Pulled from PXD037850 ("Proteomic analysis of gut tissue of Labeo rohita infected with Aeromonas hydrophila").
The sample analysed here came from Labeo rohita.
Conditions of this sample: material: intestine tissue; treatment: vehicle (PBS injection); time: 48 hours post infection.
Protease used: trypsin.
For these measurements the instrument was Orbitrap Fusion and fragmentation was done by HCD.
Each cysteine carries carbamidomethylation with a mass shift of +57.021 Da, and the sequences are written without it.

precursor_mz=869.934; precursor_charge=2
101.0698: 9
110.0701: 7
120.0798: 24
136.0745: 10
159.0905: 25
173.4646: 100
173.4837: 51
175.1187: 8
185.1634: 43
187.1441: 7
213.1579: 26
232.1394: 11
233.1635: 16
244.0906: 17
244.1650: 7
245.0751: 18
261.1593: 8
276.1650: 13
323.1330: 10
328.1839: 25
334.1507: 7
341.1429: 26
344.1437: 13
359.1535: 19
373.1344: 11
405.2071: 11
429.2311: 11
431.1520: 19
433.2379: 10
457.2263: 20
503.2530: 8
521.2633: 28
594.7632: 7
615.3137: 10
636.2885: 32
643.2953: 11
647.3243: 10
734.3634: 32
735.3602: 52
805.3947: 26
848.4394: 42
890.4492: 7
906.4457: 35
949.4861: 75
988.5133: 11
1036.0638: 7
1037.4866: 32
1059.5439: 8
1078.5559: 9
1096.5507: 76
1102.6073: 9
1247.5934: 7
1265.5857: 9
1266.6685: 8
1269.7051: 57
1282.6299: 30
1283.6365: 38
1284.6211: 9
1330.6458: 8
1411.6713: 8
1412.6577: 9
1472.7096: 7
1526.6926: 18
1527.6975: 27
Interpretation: IVDEWFTLVDTSTGR
Certainty: 0.99
Mods: none
Molecular formula: C78H119N19O26
Monoisotopic mass: 1737.8574 Da
Intensity explained: 51%
Backbone bonds with an ion: 11 of 14
Source protein: Extended synaptotagmin-1-like protein (ROHU_001024, A0A498P1N8)
Protein's organism: Labeo rohita
Measured neutral mass: 1737.853 Da
Labelled peaks:
- 1096.55: y10
- 949.49: y9
- 735.36: y7
- 185.16: a2
- 848.44: y8
- 1283.64: y11 isotope
- 636.29: y6
- 1282.63: y11
- 521.26: y5
- 1527.70: y13 isotope
- 213.16: b2
- 328.18: b3
- 159.09: immonium W
- 120.08: immonium F
- 457.23: b4
- 431.15: int. DEW
- 245.08: int. DE
- 1526.69: y13
- 344.14: int. VDE
- 429.23: a4
- 232.14: y2
- 1411.67: y12
- 503.25: y5-H2O
- 175.12: y1
- 334.15: int. WF